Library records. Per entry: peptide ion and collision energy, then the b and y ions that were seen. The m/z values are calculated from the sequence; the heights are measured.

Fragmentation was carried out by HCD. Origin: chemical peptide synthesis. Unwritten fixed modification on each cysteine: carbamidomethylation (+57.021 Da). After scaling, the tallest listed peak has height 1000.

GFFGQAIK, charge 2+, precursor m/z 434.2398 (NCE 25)
147.1128 80 (y(1))
205.0972 300 (b(2))
260.1969 40 (y(2))
331.2340 50 (y(3))
332.1949 260 (y(6) 2+)
352.1656 20 (b(3))
405.7291 30 (y(7) 2+)
459.2926 40 (y(4))
516.3140 480 (y(5))
663.3824 1000 (y(6))

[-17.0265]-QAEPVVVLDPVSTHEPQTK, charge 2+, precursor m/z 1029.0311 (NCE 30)
147.1128 30 (y(1))
248.1605 30 (y(2))
312.1190 30 (b(3))
409.1718 270 (b(4))
473.2718 320 (y(4))
508.2402 1000 (b(5))
562.2908 140 (y(10) 2+)
602.3144 80 (y(5))
607.3086 670 (b(6))
619.8042 40 (y(11) 2+)
676.3463 40 (y(12) 2+)
706.3770 200 (b(7))
725.8804 70 (y(13) 2+)
739.3734 80 (y(6))
775.4147 80 (y(14) 2+)
819.4611 30 (b(8))
840.4210 50 (y(7))
873.4753 150 (y(16) 2+)
927.4531 140 (y(8))
1123.5742 910 (y(10))
1238.6012 390 (y(11))
1351.6852 460 (y(12))
1450.7537 430 (y(13))
1549.8220 160 (y(14))
1584.7904 60 (b(15))

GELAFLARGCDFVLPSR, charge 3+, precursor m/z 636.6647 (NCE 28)
175.1190 20 (y(1))
187.0713 200 (b(2))
300.1554 260 (b(3))
359.2037 120 (y(3))
371.1925 100 (b(4))
472.2878 130 (y(4))
518.2609 30 (b(5))
571.3562 90 (y(5))
603.8060 80 (y(10) 2+)
631.3450 30 (b(6))
639.3246 300 (y(11) 2+)
669.3190 10 (b(12) 2+)
695.8666 470 (y(12) 2+)
718.4246 90 (y(6))
769.4008 1000 (y(13) 2+)
804.9194 860 (y(14) 2+)
833.4516 30 (y(7))
861.4614 300 (y(15) 2+)
1050.5037 30 (y(9))
1190.5623 20 (b(11))
1337.6307 20 (b(12))